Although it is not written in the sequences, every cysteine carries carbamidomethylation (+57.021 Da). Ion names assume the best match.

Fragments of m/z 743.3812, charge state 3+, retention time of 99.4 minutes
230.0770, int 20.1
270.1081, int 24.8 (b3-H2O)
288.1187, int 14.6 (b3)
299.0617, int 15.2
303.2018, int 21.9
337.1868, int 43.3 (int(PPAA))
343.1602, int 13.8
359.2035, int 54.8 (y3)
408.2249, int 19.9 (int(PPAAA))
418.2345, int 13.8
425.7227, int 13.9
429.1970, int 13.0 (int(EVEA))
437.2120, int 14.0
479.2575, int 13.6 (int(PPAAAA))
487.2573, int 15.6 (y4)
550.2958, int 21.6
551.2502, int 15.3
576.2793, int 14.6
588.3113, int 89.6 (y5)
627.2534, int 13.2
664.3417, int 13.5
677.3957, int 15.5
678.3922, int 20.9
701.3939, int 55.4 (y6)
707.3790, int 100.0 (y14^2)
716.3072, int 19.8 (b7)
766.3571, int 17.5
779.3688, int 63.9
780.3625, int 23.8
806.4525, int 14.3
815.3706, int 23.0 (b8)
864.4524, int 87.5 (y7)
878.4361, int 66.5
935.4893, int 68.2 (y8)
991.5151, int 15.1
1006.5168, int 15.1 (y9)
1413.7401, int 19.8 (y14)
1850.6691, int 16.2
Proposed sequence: ASEVEAEVPPAAAAAYLTQPSR
Assignment confidence: 0.90
Modified residues: none; Intensity explained: 60%; Backbone bonds with an ion: 10 of 21; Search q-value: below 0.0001; Protein's organism: Chlamydomonas reinhardtii; Neutral mass: 2227.122 Da; Order not fixed by the main ion series: A1-E3, V4-E7, P9-A13, P20-R22

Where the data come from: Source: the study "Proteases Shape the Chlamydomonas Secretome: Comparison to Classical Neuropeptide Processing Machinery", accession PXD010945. Taxon: Chlamydomonas reinhardtii. Recorded for this sample: material: soluble secretome of mating gametes; extract: SDS-PAGE gel slice, tryptic digest. Proteins were digested with trypsin. Run on Orbitrap Fusion.